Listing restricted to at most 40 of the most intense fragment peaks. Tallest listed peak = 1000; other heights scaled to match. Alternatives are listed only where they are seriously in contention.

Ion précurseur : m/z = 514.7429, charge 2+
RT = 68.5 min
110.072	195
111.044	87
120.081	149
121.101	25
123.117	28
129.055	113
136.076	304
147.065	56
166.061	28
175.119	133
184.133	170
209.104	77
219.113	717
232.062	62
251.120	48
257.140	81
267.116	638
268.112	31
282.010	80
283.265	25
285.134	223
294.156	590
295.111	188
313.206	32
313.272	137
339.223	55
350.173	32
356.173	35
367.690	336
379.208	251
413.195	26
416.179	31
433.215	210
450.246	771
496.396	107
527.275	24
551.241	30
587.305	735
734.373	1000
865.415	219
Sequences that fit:
- YMFHAGFR 99%
Mods: none; Monoisotopic mass: 1027.4698 Da; Mass error: +1.4 ppm; Matched intensity: 74%; Cleavages seen: 6 of 7; Measured neutral mass: 1027.471 Da; Order not shown by the fragments: G6-F7
Fragment matches: 175.119 [y1], 379.208 [y3], 450.246 [y4], 587.305 [y5], 294.156 [y5^2+], 734.373 [y6], 367.690 [y6^2+], 865.415 [y7], 295.111 [b2], 267.116 [a2], 209.104 [int(HA)], 257.140 [int(FH-CO)], 285.134 [int(FH)], 356.173 [int(FHA)], 413.195 [int(FHAG)], 110.072 [Imm-H], 120.081 [Imm-F], 136.076 [Imm-Y]

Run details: Taxonomy: Homo sapiens. Acquired with HCD fragmentation.